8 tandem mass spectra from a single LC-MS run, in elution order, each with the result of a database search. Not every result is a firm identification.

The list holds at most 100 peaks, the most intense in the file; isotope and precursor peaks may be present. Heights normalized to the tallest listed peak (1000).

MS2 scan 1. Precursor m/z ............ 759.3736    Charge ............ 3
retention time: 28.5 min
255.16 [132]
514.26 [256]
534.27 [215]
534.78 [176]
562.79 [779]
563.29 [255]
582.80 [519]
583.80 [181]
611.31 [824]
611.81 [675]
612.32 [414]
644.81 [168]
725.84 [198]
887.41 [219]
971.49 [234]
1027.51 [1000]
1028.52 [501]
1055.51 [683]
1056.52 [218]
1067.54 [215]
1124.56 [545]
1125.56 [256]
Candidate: KEENEVSAPAPPPEEPNK[Carbamidomethyl]EK
P(correct): 10%
Other contenders: KEENEVSAPAPPPEE[Carbamidomethyl]PNKEK (prob. 10%); KEENEVSAPAPPPE[Carbamidomethyl]EPNKEK (prob. 10%); KEENEVSAPAPPPEEPNKE[Carbamidomethyl]K (prob. 10%)
Observed mass: 2275.099 Da
Fragment ions, assuming the first: 1027.51 y(8)+, 514.26 y(8)++, 1124.56 y(9)+, 562.79 y(9)++, 611.31 y(10)++, 887.41 b(8)+, 1055.51 b(10)+, 563.29 y(9)++ 13C, 611.81 y(10)++ 13C, 612.32 y(10)++ 13C2, 1028.52 y(8)+ 13C, 1056.52 b(10)+ 13C, 1125.56 y(9)+ 13C

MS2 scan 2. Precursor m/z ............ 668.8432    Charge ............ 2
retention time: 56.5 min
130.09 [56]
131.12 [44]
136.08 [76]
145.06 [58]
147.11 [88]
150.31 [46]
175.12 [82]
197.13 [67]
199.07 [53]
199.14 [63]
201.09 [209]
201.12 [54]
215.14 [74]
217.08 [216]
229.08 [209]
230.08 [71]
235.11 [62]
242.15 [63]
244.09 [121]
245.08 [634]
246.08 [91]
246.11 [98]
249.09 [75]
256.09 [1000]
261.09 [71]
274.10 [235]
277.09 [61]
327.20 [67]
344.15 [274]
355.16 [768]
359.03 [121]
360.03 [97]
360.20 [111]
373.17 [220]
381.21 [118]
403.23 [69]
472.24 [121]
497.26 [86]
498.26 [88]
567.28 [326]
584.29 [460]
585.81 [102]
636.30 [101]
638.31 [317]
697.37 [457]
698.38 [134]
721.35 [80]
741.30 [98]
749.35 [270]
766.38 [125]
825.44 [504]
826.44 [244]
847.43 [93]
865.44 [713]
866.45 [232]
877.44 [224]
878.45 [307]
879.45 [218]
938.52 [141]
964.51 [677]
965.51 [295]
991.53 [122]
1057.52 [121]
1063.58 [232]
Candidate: [Carbamidomethyl]-DTVVVQAGESFK
P(correct): 60%
Other contenders: D[Carbamidomethyl]TVVVQAGESFK (prob. 5%)
Observed mass: 1335.672 Da
Fragment ions, assuming the first: 147.11 y(1)+, 381.21 y(3)+, 567.28 y(5)+, 638.31 y(6)+, 766.38 y(7)+, 865.44 y(8)+, 964.51 y(9)+, 1063.58 y(10)+, 274.10 b(2)+, 373.17 b(3)+, 472.24 b(4)+, 130.09 y(1)-NH3+, 749.35 y(7)-NH3+, 847.43 y(8)-H2O+, 256.09 b(2)-H2O+, 355.16 b(3)-H2O+, 145.06 a(1)+, 246.11 a(2)+, 199.07 internal ES-H2O, 199.14 internal VV, 201.12 internal TV, 217.08 internal ES, 235.11 internal SF, 327.20 internal VVQ, 866.45 y(8)+ 13C, 965.51 y(9)+ 13C

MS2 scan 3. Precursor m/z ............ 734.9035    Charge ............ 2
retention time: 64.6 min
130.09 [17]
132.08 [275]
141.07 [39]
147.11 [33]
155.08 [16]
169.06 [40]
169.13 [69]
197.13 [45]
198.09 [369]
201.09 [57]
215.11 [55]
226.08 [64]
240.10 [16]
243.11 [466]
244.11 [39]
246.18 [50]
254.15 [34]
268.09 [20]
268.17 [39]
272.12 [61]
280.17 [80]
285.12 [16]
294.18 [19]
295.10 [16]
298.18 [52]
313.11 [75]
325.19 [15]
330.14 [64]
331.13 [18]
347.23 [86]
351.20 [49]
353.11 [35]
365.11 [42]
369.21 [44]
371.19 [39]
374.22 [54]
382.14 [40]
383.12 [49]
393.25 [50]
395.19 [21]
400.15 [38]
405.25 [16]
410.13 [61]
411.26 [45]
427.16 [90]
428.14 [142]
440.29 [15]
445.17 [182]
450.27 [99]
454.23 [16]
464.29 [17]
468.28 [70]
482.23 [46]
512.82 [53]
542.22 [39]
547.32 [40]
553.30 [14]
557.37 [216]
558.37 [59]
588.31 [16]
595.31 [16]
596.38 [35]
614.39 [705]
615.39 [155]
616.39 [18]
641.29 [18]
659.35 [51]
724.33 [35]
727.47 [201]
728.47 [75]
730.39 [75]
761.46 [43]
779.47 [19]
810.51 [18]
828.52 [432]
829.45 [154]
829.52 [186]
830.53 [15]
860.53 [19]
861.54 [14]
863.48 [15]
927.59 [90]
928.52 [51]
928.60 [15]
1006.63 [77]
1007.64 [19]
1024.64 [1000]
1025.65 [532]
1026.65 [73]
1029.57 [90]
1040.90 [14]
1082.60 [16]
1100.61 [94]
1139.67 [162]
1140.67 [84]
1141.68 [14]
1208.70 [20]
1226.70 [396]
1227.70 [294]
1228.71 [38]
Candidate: [Carbamidomethyl]-GQSDPVTIGPLTVK
P(correct): 65%
Observed mass: 1467.792 Da
Fragment ions: 147.11 y(1)+, 246.18 y(2)+, 347.23 y(3)+, 557.37 y(5)+, 614.39 y(6)+, 727.47 y(7)+, 828.52 y(8)+, 927.59 y(9)+, 1024.64 y(10)+, 512.82 y(10)++, 1139.67 y(11)+, 1226.70 y(12)+, 243.11 b(2)+, 330.14 b(3)+, 445.17 b(4)+, 542.22 b(5)+, 641.29 b(6)+, 130.09 y(1)-NH3+, 596.38 y(6)-H2O+, 810.51 y(8)-H2O+, 1006.63 y(10)-H2O+, 1208.70 y(12)-H2O+, 226.08 b(2)-NH3+, 313.11 b(3)-NH3+, 427.16 b(4)-H2O+, 428.14 b(4)-NH3+, 724.33 b(7)-H2O+, 215.11 a(2)+, 155.08 internal GP, 169.13 internal PV-CO, 197.13 internal PV, 268.17 internal IGP, 280.17 internal PVT-H2O, 298.18 internal PVT, 331.13 internal QSD, 369.21 internal TIGP, 411.26 internal PVTI, 468.28 internal PVTIG, 244.11 b(2)+ 13C, 558.37 y(5)+ 13C, 615.39 y(6)+ 13C, 616.39 y(6)+ 13C2, 728.47 y(7)+ 13C, 829.52 y(8)+ 13C, 830.53 y(8)+ 13C2, 1007.64 y(10)-H2O+ 13C, 1025.65 y(10)+ 13C, 1026.65 y(10)+ 13C2, 1140.67 y(11)+ 13C, 1141.68 y(11)+ 13C2, 1227.70 y(12)+ 13C, 1228.71 y(12)+ 13C2

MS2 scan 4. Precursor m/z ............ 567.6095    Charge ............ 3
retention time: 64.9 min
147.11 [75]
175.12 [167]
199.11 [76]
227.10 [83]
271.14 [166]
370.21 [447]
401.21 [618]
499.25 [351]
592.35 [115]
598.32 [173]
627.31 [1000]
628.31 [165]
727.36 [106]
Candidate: [Carbamidomethyl]-VNVEVEFAEPEPER
P(correct): 75%
Observed mass: 1699.807 Da
Fragment ions: 175.12 y(1)+, 401.21 y(3)+, 627.31 y(5)+, 271.14 b(2)+, 370.21 b(3)+, 499.25 b(4)+, 598.32 b(5)+, 727.36 b(6)+, 199.11 internal EP-CO, 227.10 internal EP, 628.31 y(5)+ 13C

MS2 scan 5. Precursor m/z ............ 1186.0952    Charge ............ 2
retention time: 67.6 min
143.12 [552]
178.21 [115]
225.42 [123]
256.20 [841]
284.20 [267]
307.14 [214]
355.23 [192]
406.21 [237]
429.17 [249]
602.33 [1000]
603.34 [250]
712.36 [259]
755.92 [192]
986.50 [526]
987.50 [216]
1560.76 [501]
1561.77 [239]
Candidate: [Carbamidomethyl]-IIAQNDVGLSETSPASEPVVC[Carbamidomethyl]K
P(correct): 40%
Observed mass: 2370.176 Da
Fragment ions: 307.14 y(2)+, 406.21 y(3)+, 602.33 y(5)+, 986.50 y(9)+, 1560.76 y(15)+, 284.20 b(2)+, 355.23 b(3)+, 712.36 b(6)+, 143.12 a(1)+, 256.20 a(2)+, 429.17 internal AQND, 603.34 y(5)+ 13C, 987.50 y(9)+ 13C, 1561.77 y(15)+ 13C

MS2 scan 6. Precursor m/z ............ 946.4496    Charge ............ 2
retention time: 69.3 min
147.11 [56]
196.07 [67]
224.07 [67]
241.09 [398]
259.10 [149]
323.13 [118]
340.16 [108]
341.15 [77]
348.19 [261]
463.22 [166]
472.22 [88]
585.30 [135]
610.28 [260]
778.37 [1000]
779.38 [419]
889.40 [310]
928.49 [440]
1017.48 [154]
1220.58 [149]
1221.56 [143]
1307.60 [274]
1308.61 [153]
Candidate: [Carbamidomethyl]-NSVNLSWQQPAFDGGSK
P(correct): 75%
Observed mass: 1890.885 Da
Fragment ions: 147.11 y(1)+, 348.19 y(4)+, 463.22 y(5)+, 610.28 y(6)+, 778.37 y(8)+, 1220.58 y(11)+, 1307.60 y(12)+, 259.10 b(2)+, 472.22 b(4)+, 585.30 b(5)+, 889.40 y(9)-NH3+, 241.09 b(2)-H2O+, 340.16 b(3)-H2O+, 341.15 b(3)-NH3+, 779.38 y(8)+ 13C

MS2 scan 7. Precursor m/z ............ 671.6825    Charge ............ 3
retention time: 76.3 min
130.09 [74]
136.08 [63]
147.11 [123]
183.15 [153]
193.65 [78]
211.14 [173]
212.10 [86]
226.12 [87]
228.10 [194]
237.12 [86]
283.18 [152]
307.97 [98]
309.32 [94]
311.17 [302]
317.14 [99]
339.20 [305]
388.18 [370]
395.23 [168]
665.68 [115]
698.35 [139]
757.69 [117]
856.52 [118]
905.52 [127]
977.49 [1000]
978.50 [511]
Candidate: [Carbamidomethyl]-TSAAPGGVPLQPQDLEFTK
P(correct): 40%
Observed mass: 2012.026 Da
Fragment ions: 147.11 y(1)+, 395.23 y(3)+, 977.49 y(8)+, 317.14 b(3)+, 388.18 b(4)+, 698.35 b(8)+, 130.09 y(1)-NH3+, 228.10 b(2)-H2O+, 665.68 prec-H2O+++, 183.15 internal PL-CO, 211.14 internal PL, 212.10 internal PGG, 226.12 internal QP, 311.17 internal PGGV, 339.20 internal PLQ, 978.50 y(8)+ 13C

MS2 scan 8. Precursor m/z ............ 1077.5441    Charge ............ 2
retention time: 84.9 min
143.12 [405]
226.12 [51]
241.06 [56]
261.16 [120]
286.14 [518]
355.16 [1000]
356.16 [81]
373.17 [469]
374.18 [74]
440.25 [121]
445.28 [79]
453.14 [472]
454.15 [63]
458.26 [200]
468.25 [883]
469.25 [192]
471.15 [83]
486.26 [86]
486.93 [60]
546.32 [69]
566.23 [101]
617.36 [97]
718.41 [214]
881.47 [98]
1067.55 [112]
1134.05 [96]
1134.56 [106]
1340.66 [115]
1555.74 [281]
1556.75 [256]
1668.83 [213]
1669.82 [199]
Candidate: [Carbamidomethyl]-IDSIISQDSAWYTATAINK
P(correct): 70%
Observed mass: 2153.074 Da
Fragment ions: 261.16 y(2)+, 445.28 y(4)+, 546.32 y(5)+, 617.36 y(6)+, 718.41 y(7)+, 881.47 y(8)+, 1067.55 y(9)+, 1340.66 y(12)+, 1555.74 y(14)+, 1668.83 y(15)+, 286.14 b(2)+, 373.17 b(3)+, 486.26 b(4)+, 355.16 b(3)-H2O+, 468.25 b(4)-H2O+, 143.12 a(1)+, 458.26 a(4)+, 356.16 b(3)-H2O+ 13C, 374.18 b(3)+ 13C, 469.25 b(4)-H2O+ 13C, 1556.75 y(14)+ 13C, 1669.82 y(15)+ 13C

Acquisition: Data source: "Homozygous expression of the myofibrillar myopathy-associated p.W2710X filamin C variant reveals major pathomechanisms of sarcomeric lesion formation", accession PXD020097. Species: Mus musculus. Sample conditions: material: soleus muscle fiber sarcoplasm, laser-microdissected; extract: tryptic digest. enzyme=trypsin. The mass spectrometer was Q Exactive.